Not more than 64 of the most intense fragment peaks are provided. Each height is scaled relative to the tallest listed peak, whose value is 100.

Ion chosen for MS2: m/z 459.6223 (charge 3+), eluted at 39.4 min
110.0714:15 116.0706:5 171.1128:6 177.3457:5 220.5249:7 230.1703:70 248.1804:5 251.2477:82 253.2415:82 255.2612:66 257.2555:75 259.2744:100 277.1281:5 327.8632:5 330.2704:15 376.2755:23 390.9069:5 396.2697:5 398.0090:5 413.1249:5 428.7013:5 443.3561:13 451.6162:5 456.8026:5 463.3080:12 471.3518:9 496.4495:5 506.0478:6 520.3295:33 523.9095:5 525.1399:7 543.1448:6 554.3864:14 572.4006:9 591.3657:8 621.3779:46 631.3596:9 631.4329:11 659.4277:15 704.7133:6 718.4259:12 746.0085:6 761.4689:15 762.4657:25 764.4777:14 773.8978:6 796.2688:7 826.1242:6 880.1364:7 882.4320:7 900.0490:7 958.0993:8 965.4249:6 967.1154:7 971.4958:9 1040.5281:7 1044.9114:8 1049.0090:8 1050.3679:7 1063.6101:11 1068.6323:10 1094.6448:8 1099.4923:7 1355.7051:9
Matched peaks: y1 at 376.2755, y2 at 463.3080, y3 at 520.3295, y4 at 621.3779, y5 at 718.4259, b2 at 471.3518, b3 at 572.4006, b4 at 659.4277, b3-H2O at 554.3864, a1 at 330.2704, a2 at 443.3561, a4 at 631.4329, whole tag at 230.1703
Candidate sequences:
* K(+229.16)LTSPTGSK(+229.16) (likely, 75%)
* (+229.16)-KLTSPTGSK(+229.16) (unlikely, 20%)
Same sequence; the site is what is uncertain.
Neutral mass: 1375.845 Da

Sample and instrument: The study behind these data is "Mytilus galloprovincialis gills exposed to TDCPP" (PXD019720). The sample was sourced from Mytilus galloprovincialis. Conditions of this sample: run type: fraction series; material: gills; mixed conditions: control, solvent control (acetone) and TDCPP 10 µg/L at 7 and 28 days; extract: high pH reversed-phase peptide fraction; fraction: fraction 6. Proteins were proteolysed with trypsin. The peptides were measured on LTQ Orbitrap Elite.